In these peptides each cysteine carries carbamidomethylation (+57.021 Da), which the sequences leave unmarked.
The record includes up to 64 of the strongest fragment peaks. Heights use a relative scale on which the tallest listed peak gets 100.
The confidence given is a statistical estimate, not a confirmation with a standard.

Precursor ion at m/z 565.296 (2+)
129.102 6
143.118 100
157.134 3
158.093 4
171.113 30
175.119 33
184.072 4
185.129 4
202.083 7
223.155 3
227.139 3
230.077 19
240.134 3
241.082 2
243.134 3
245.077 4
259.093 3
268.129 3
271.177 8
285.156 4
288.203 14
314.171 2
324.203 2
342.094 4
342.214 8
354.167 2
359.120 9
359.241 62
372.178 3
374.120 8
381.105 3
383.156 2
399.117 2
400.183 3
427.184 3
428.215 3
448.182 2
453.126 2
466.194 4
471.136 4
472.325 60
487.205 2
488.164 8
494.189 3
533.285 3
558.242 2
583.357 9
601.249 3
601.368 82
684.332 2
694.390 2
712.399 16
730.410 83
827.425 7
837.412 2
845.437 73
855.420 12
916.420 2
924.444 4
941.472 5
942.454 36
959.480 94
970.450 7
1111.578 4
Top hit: GLNDEEIALR
Certainty: very strong, 99%
Modifications: none
Molecular formula: C47H80N14O18
Calculated monoisotopic mass: 1128.5775 Da
Intensity explained: 89%
From protein: Isovaleryl-CoA dehydrogenase, mitochondrial (ivd-1, G5EEH6)
Organism: Caenorhabditis elegans
Measured neutral mass: 1128.577 Da
Order taken from the database: G1-L2
Peak assignments:
ion	m/z
a2	143.118
int IA-CO	157.134
y1-NH3	158.093
b2	171.113
y1	175.119
int IA	185.129
int ND-CO	202.083
int ND	230.077
int EE-H2O	241.082
int EI	243.134
int DE	245.077
int EE	259.093
b3-NH3	268.129
y2-NH3	271.177
b3	285.156
y2	288.203
int EIA	314.171
y3-NH3	342.214
int EEI-H2O	354.167
int NDE	359.120
y3	359.241
int EEI	372.178
int DEE	374.120
b4-NH3	383.156
b4	400.183
y4	472.325
int DEEI	487.205
int NDEE	488.164
y5-H2O	583.357
y5	601.368
y6-H2O	712.399
y6	730.410
y7-H2O	827.425
y7	845.437
y8-H2O	941.472
y8-NH3	942.454
y8	959.480

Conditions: In terms of species, the sample is from Caenorhabditis elegans. The enzyme used for digestion was chymotrypsin.